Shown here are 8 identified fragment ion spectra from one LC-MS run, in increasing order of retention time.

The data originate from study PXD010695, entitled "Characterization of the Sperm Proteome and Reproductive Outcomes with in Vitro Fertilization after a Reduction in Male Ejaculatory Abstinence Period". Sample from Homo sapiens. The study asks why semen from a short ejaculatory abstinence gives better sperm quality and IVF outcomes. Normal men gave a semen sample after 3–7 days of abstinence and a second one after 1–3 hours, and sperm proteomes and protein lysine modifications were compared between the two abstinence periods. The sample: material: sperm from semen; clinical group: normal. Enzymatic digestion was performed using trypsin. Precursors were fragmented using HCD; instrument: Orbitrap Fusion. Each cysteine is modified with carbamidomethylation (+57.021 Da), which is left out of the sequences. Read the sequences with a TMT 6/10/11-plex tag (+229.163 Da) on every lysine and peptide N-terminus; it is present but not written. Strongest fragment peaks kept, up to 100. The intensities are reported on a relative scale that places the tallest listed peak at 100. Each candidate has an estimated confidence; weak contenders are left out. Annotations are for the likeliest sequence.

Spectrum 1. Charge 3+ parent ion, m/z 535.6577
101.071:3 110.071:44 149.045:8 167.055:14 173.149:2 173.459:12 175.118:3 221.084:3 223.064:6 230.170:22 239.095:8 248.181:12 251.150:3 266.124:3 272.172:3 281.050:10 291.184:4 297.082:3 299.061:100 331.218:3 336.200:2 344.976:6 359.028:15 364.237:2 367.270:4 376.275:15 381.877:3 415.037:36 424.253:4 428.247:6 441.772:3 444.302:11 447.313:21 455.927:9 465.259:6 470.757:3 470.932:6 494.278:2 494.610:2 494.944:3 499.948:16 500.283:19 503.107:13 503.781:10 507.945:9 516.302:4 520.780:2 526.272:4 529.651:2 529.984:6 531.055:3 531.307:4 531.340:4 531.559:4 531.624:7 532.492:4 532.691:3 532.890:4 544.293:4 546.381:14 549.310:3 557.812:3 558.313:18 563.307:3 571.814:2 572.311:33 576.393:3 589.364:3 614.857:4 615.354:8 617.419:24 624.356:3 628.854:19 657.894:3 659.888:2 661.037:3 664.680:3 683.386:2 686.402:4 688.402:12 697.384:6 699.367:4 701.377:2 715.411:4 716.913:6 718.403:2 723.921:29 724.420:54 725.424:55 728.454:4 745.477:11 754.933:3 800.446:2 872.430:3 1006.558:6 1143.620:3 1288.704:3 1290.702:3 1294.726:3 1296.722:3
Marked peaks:
mz,ion
101.071,immonium Q
230.170,whole tag
367.270,y2(2+)
376.275,y1
516.302,a3
529.651,parent-H2O(3+)
529.984,parent-NH3(3+)
531.340,y5(2+)
544.293,b3
659.888,y7(2+)
872.430,b6
Best hit: GQEAQEKK
Confidence: fairly high, 90%
Other possibilities: -
Theoretical neutral mass: 1603.9502 Da
Mass error: +0.7 ppm
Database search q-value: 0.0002
Organism: Homo sapiens

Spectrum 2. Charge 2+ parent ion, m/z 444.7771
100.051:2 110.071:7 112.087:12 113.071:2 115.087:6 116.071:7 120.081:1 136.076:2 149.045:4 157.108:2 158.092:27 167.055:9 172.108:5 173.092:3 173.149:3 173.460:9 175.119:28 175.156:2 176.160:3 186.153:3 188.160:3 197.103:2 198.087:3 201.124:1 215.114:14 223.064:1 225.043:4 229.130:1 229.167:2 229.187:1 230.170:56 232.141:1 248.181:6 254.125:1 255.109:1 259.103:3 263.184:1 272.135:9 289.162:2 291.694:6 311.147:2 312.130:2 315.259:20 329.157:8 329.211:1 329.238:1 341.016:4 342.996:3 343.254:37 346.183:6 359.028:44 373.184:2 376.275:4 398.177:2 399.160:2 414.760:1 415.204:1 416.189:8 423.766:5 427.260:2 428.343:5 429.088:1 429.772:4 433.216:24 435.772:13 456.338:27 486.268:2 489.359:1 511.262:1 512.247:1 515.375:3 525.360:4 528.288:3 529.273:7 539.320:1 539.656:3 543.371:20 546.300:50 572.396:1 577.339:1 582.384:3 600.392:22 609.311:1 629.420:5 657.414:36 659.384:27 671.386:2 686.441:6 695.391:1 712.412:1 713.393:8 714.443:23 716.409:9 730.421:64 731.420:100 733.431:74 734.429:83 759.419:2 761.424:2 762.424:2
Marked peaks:
mz,ion
112.087,immonium R-NH3
157.108,y1-H2O
158.092,y1-NH3
175.119,y1
215.114,y2-NH3
230.170,whole tag
232.141,y2
259.103,internal SGGG
272.135,y3-NH3
289.162,y3
315.259,a1
329.157,y4-NH3
343.254,b1
346.183,y4
415.204,y5-H2O
416.189,y5-NH3
428.343,a2
433.216,y5
435.772,parent-H2O(2+)
456.338,b2
515.375,a3
525.360,b3-H2O
528.288,y6-H2O
529.273,y6-NH3
543.371,b3
546.300,y6
572.396,a4
582.384,b4-H2O
600.392,b4
629.420,a5
657.414,b5
Best hit: LLSGGGR
Confidence: high, 99%
Other possibilities: -
Theoretical neutral mass: 887.5392 Da
Mass error: +0.6 ppm
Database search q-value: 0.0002
Organism: Homo sapiens

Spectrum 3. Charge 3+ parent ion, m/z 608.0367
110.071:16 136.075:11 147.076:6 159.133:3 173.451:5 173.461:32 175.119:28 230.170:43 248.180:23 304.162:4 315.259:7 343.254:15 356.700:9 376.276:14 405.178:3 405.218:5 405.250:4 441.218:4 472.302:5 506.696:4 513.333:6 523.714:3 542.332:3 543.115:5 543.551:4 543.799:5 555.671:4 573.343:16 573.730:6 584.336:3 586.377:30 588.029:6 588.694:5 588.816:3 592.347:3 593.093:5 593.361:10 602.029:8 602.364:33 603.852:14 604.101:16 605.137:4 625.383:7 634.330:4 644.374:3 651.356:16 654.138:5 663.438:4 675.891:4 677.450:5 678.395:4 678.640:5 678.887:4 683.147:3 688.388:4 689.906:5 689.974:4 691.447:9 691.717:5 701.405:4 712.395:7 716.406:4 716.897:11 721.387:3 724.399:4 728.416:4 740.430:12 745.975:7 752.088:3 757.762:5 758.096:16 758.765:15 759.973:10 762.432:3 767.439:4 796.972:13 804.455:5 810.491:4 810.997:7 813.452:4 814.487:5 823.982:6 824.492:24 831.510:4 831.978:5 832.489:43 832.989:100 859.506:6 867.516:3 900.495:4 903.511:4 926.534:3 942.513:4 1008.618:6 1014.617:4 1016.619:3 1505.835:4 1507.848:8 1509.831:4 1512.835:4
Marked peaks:
mz,ion
110.071,immonium H
175.119,y1
230.170,whole tag
304.162,y2
315.259,a1
343.254,b1
441.218,y3
573.343,b3
586.377,b6(2+)
602.029,parent-H2O(3+)
602.364,parent-NH3(3+)
625.383,y8(2+)
634.330,y5-NH3
651.356,y5
689.906,y9(2+)
691.447,b8(2+)
701.405,b4
740.430,y10(2+)
759.973,b9(2+)
814.487,b5
824.492,b10(2+)
1008.618,y6
Best hit: LTEQLKPLHER
Confidence: high, 99%
Other possibilities: -
Theoretical neutral mass: 1821.0878 Da
Mass error: +0.3 ppm
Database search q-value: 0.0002
Organism: Homo sapiens

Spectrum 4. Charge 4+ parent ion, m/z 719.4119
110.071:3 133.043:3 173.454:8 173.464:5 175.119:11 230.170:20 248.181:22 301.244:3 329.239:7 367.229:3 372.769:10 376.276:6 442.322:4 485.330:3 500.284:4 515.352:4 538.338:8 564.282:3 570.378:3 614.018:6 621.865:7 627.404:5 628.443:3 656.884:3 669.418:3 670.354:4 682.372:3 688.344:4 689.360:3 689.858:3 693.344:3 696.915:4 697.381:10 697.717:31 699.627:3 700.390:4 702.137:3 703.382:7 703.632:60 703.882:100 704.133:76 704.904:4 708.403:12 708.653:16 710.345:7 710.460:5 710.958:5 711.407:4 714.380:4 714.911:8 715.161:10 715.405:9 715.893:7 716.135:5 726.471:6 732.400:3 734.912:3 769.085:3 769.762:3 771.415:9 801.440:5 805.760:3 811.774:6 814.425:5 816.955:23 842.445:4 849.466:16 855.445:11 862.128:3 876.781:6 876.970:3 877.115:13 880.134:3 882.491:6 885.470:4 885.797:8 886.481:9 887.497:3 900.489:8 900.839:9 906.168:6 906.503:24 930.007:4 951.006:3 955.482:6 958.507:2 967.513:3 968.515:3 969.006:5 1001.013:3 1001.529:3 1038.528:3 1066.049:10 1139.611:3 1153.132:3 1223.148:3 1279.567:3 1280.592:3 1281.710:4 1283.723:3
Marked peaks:
mz,ion
133.043,immonium C(cam)
175.119,y1
230.170,whole tag
301.244,a1
329.239,b1
372.769,y4(2+)
442.322,b2
515.352,y2-NH3
538.338,y7(2+)
570.378,b3
621.865,b9(2+)
627.404,b4
714.911,parent-H2O(4+)
715.161,parent-H2O(4+) 13C
715.405,parent-H2O(4+) 13C2
726.471,b5
734.912,b11(2+)
769.085,y18(3+)
811.774,y19(3+)
816.955,y12(2+)
849.466,y20(3+)
900.489,b14(2+)
900.839,b20(3+)
930.007,y14-NH3(2+)
951.006,b15(2+)
1001.529,b16(2+)
1066.049,b17(2+)
1153.132,y18(2+)
Best hit: VIQGVCLSRPETTETTEVIKR
Confidence: high, 99%
Other possibilities: -
Theoretical neutral mass: 2873.6050 Da
Mass error: +4.7 ppm
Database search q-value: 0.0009
Organism: Homo sapiens

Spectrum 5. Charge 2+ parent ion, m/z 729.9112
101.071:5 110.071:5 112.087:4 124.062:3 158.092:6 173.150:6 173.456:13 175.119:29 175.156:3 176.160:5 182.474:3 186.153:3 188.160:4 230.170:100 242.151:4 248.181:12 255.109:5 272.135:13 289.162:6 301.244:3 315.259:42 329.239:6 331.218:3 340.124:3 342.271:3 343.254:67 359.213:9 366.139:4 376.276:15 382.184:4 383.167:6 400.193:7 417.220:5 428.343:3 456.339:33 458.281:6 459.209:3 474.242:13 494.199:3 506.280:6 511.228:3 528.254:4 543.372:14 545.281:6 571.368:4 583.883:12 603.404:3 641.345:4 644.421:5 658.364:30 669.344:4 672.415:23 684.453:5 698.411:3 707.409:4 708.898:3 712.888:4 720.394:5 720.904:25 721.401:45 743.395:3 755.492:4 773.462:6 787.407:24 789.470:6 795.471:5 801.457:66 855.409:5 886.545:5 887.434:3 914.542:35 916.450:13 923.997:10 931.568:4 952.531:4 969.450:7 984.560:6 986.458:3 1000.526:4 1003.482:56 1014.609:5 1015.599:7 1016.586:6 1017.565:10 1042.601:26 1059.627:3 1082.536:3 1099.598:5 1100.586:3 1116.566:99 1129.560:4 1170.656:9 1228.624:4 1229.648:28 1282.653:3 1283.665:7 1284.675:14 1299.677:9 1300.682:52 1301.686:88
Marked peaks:
mz,ion
101.071,immonium Q
112.087,immonium R-NH3
158.092,y1-NH3
175.119,y1
230.170,whole tag
242.151,internal LQ
272.135,y2-NH3
289.162,y2
315.259,a1
343.254,b1
400.193,y3-NH3
417.220,y3
428.343,a2
456.339,b2
459.209,internal LSEE
528.254,y4-NH3
543.372,b3
545.281,y4
644.421,a4
658.364,y5
672.415,b4
720.904,parent-H2O(2+)
721.401,parent-NH3(2+)
773.462,a5
787.407,y6
801.457,b5
886.545,a6
914.542,b6
916.450,y7
986.458,y8-NH3
1003.482,y8
1014.609,a7
1042.601,b7
1116.566,y9
1170.656,b8
Best hit: ILSEELQQNR
Confidence: high, 99%
Other possibilities: -
Theoretical neutral mass: 1457.8041 Da
Mass error: +2.6 ppm
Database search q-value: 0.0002
Organism: Homo sapiens
Probably mixed in: VEIIANDQGNR, 2+, precursor 729.40. Ions: b2 458.281, y4 474.242, b3 571.368, b4 684.453, b5 755.492, y8 887.434, b7 984.560, y10 1129.560

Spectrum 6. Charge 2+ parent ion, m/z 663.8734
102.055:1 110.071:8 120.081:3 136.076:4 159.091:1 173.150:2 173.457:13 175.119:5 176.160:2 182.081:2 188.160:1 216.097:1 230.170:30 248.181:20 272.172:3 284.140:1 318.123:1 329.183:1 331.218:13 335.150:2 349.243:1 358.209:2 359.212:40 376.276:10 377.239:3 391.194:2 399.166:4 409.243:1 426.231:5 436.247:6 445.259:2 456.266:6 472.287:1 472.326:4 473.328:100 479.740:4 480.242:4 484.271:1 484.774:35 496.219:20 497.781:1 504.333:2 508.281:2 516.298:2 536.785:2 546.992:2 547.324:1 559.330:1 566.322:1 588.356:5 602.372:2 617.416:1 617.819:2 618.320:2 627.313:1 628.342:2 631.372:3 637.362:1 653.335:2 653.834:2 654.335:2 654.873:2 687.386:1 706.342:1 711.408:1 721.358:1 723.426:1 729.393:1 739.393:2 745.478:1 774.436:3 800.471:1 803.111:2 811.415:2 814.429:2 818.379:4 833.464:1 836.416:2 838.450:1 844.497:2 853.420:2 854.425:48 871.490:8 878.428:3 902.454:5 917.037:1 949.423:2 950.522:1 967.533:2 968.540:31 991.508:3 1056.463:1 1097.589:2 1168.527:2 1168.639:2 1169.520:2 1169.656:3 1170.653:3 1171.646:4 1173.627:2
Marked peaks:
mz,ion
102.055,immonium E
159.091,immonium W
230.170,whole tag
284.140,internal PW
331.218,a1
359.212,b1
376.276,y1
399.166,internal PWD
436.247,y5(2+)
456.266,b2
473.328,y2
484.774,y6(2+)
496.219,internal PPWD
588.356,y3
654.873,parent-H2O(2+)
711.408,a4
739.393,b4
774.436,y4
836.416,b5-H2O
854.425,b5
871.490,y5
950.522,y6-H2O
968.540,y6
Best hit: EPPWDPK
Confidence: fairly high, 90%
Other possibilities: -
Theoretical neutral mass: 1325.7385 Da
Mass error: -4.7 ppm
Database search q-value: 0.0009
Organism: Homo sapiens

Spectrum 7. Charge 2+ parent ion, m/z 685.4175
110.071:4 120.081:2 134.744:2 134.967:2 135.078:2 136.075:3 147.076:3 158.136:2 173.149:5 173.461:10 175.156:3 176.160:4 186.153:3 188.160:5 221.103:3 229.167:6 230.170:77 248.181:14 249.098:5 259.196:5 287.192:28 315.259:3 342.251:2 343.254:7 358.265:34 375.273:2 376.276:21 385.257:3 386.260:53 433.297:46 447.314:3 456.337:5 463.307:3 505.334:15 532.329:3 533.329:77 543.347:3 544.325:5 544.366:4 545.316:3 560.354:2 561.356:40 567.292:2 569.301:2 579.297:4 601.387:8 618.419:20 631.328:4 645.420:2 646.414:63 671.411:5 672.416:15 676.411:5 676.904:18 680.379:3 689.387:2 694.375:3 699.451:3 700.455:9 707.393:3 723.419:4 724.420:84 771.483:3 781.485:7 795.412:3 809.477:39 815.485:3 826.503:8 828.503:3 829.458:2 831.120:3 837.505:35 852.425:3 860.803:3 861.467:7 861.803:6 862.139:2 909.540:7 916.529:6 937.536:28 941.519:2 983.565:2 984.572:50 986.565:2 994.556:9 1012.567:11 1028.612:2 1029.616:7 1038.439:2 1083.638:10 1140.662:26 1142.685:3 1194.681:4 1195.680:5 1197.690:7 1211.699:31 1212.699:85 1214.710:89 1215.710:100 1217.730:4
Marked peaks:
mz,ion
120.081,immonium F
136.075,immonium Y
230.170,whole tag
259.196,a1
287.192,b1
358.265,a2
376.276,y1
386.260,b2
433.297,y2
505.334,a3
533.329,b3
543.347,y3-H2O
544.325,y3-NH3
561.356,y3
618.419,a4
646.414,b4
676.411,parent-H2O(2+)
676.904,parent-NH3(2+)
707.393,y4-NH3
724.420,y4
781.485,a5
809.477,b5
837.505,y5
909.540,a6
937.536,b6
984.572,y6
994.556,b7
1083.638,y7
Best hit: GVFIYQGK
Confidence: high, 99%
Other possibilities: -
Theoretical neutral mass: 1368.8171 Da
Mass error: +2.4 ppm
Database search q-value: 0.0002
Organism: Homo sapiens

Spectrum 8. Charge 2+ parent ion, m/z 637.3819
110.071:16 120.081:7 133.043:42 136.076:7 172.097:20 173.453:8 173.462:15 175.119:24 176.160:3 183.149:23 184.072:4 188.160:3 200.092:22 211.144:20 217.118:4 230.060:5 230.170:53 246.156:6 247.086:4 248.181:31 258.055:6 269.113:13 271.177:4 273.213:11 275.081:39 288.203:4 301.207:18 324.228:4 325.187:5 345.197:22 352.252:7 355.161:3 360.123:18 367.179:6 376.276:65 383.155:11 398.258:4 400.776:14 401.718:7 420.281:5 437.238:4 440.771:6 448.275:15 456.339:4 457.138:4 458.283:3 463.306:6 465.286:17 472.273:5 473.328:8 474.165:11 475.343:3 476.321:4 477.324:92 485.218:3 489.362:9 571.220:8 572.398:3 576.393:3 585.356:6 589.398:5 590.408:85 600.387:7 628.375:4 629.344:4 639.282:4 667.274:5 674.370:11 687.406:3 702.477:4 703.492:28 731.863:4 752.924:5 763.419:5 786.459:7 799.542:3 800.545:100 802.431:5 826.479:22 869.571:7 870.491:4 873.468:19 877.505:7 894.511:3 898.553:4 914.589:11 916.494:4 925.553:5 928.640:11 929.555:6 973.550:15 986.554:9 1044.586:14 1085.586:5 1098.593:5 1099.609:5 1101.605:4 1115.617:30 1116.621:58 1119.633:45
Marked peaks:
mz,ion
120.081,immonium F
175.119,y1
230.170,whole tag
271.177,y2-NH3
273.213,a1
288.203,y2
301.207,b1
420.281,a2
448.275,b2
600.387,y5
628.375,parent-H2O(2+)
674.370,b4
802.431,b5
826.479,y7
873.468,b6
973.550,y8
986.554,b7
Best hit: AFPEQALLR
Confidence: fairly high, 90%
Other possibilities: -
Theoretical neutral mass: 1272.7393 Da
Mass error: +7.8 ppm
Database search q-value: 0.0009
Organism: Homo sapiens